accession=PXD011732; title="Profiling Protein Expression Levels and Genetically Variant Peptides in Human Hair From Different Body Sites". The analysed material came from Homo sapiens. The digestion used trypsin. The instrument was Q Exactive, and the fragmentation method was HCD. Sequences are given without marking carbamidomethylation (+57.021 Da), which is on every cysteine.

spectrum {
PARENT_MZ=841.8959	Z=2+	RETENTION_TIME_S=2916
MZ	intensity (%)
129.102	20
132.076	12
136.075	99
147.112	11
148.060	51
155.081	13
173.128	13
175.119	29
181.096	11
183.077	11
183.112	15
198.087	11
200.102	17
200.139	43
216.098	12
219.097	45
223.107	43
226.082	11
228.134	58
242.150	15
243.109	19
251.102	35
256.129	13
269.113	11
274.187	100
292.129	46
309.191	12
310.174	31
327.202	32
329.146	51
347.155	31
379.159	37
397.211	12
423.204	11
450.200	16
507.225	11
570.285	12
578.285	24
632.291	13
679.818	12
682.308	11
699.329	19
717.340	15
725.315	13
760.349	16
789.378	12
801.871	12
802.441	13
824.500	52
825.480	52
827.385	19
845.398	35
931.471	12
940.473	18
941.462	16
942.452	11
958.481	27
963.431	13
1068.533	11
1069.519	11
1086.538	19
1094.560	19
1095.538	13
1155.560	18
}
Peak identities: {"148.06": "y1", "219.10": "y2", "347.16": "y3", "725.32": "y6", "228.13": "b2", "327.20": "b3", "717.34": "b7", "845.40": "b8", "958.48": "b9", "1086.54": "b10", "329.15": "y3-H2O", "309.19": "b3-H2O", "310.17": "b3-NH3", "397.21": "b4-NH3", "570.29": "b6-H2O", "699.33": "b7-H2O", "827.39": "b8-H2O", "940.47": "b9-H2O", "941.46": "b9-NH3", "1068.53": "b10-H2O", "1069.52": "b10-NH3", "1155.56": "b11-H2O", "200.14": "a2", "198.09": "QS-H2O internal", "200.10": "QA internal", "216.10": "QS internal", "223.11": "SY-CO internal", "242.15": "QL internal", "251.10": "SY internal", "292.13": "YQ internal", "379.16": "QSY internal", "450.20": "SYQA internal", "136.08": "Imm-Y"}
Likeliest peptide: QVVSSSEQLQSYQAE (99%)
Modifications: none | Mass error: -1.3 ppm | Matched intensity: 61% | Backbone bonds with an ion: 9 of 14 | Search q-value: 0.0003 | Termini: one end was not made by the enzyme | Stretches of unproven order: Q1-V2, S4-E7, S11-Y12